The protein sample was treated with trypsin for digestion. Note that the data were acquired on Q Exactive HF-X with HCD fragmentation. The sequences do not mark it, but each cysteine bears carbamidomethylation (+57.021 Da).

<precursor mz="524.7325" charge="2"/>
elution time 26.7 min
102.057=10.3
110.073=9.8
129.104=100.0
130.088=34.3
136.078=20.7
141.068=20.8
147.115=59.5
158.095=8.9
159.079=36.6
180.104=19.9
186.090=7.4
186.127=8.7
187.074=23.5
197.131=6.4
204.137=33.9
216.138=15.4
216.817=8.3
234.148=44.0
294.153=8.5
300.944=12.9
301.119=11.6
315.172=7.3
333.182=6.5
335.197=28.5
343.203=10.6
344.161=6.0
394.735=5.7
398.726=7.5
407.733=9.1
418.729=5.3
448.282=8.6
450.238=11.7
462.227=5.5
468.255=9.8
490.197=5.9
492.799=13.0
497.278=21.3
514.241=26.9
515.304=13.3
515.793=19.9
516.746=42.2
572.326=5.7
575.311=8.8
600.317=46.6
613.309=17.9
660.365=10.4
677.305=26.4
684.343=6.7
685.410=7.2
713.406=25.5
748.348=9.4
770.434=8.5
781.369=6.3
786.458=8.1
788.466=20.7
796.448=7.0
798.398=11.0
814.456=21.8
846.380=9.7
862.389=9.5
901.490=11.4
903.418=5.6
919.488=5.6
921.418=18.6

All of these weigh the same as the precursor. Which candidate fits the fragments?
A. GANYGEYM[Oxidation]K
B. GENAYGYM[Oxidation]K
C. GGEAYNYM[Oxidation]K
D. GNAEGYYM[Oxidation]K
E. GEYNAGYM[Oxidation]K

GENAYGYM[Oxidation]K, listed as B. A count of matched b and y ions gives 2 for A, 8 for B, 2 for C, 3 for D and 5 for E.

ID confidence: very strong, 99%
Annotated peaks: y1-H2O (129.104), y1 (147.115), a2 (159.079), y1-NH3 (130.088), y4 (514.241), y5 (677.305), b2 (187.074), imm Y (136.078), y5-CH4SO (613.309), y4-CH4SO (450.238), b3 (301.119), imm E (102.057), y7 (862.389), y6 (748.348), y2 (294.153), y6-CH4SO (684.343)
Probable co-eluting peptide: RSINEITSK (2+), giving y2 (234.148), y3 (335.197), y4 (448.282), b5 (600.317), b6 (713.406), b7 (814.456), b8 (901.490)